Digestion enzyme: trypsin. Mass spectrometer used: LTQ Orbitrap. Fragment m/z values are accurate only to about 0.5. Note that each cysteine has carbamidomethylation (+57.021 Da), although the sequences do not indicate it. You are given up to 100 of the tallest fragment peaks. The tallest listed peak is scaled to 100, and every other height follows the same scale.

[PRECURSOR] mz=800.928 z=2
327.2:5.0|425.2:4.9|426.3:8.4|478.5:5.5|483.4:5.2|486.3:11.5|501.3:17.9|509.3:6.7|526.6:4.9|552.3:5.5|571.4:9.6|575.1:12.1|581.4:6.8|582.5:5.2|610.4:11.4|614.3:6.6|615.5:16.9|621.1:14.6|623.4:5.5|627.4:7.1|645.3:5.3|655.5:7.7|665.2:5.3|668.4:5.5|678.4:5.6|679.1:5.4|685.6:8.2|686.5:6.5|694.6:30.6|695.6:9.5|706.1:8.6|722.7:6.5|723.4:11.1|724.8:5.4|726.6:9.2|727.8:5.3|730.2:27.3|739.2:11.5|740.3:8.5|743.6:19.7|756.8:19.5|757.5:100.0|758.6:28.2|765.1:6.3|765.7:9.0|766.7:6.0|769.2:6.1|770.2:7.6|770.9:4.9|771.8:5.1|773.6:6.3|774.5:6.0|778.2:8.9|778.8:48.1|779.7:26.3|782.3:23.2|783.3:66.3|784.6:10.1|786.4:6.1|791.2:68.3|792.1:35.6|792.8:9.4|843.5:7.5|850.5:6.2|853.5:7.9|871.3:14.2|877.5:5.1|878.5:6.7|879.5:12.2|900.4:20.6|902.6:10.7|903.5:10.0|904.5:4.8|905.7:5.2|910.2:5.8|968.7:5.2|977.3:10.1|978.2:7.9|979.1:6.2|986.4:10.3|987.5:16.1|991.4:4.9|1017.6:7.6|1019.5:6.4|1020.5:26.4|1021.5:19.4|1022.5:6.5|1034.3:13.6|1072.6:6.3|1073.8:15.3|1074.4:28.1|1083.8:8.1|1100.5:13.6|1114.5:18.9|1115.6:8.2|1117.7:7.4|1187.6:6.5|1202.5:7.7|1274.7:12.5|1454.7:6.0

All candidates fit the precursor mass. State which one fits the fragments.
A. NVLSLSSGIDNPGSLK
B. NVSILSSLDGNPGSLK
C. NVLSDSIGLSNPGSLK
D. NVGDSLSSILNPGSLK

Candidate A, NVLSLSSGIDNPGSLK. b and y ions with a match: 18 for A, 12 for B, 12 for C and 7 for D.

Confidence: confident, 99%
What each peak is: 327.2 [b3], 483.4 [y5-18], 501.3 [y5], 509.3 [b5-18], 614.3 [b6], 615.5 [y6], 694.6 [y14^2], 730.2 [y7], 853.5 [b9-18], 871.3 [b9], 900.4 [y9], 986.4 [b10], 987.5 [y10], 1074.4 [y11], 1100.5 [b11], 1187.6 [y12], 1274.7 [y13], 1454.7 [b15]